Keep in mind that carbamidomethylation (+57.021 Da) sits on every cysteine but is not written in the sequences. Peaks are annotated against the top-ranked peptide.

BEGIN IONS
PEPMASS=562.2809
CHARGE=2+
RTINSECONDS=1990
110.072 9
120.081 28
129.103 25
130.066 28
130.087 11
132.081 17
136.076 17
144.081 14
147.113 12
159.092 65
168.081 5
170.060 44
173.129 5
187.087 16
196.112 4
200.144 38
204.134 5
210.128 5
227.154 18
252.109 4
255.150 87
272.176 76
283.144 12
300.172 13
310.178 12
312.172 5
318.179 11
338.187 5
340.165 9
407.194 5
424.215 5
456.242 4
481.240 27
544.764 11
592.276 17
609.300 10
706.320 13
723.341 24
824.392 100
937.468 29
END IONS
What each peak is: 147.113 -> y1; 310.178 -> y2; 424.215 -> y3; 481.240 -> y4; 609.300 -> y5; 723.341 -> y6; 824.392 -> y7; 937.468 -> y8; 300.172 -> b2; 129.103 -> y1-H2O; 130.087 -> y1-NH3; 407.194 -> y3-NH3; 592.276 -> y5-NH3; 706.320 -> y6-NH3; 272.176 -> a2; 136.076 -> Y immonium; 159.092 -> W immonium
Rank 1: WLTNQGNYK 99%
Monoisotopic mass: 1122.5458 Da
Share of listed intensity explained: 55%
Neutral mass: 1122.547 Da
Order taken from the database: none

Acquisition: Sample species: Homo sapiens. Precursor fragmentation: HCD.